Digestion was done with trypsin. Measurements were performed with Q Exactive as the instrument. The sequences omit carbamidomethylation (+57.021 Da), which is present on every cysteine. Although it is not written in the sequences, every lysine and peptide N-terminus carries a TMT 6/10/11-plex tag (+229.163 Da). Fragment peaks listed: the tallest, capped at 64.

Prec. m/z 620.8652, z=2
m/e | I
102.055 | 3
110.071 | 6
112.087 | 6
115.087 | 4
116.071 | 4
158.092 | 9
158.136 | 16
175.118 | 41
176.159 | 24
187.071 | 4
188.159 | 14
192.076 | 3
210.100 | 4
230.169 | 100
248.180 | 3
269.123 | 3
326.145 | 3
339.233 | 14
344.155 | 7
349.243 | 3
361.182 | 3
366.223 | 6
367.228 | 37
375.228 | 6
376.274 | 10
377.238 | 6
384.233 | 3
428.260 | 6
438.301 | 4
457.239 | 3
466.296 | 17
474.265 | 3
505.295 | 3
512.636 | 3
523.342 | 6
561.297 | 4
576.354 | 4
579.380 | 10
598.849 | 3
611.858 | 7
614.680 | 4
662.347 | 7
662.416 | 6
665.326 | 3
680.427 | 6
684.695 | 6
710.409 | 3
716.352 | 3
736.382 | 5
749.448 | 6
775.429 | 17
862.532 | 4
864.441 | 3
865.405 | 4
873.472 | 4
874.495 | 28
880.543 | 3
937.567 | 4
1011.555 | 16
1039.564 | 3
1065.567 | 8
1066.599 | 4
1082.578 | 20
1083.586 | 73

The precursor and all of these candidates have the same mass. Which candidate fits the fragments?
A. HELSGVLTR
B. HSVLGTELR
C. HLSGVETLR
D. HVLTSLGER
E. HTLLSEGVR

Selected: D, HVLTSLGER.

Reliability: very strong, 99%
Peak assignments:
175.118,y1
361.182,y3
474.265,y4
561.297,y5
662.347,y6
775.429,y7
874.495,y8
367.228,b1
466.296,b2
579.380,b3
680.427,b4
384.233,b5^2
880.543,b6
937.567,b7
1066.599,b8
158.092,y1-17
344.155,y3-17
457.239,y4-17
662.416,b4-18
749.448,b5-18
375.228,b5-18^2
862.532,b6-18
339.233,a1
438.301,a2
611.858,precursor-18^2
102.055,imm(E)
110.071,imm(H)
112.087,imm(R-17)
230.169,intact tag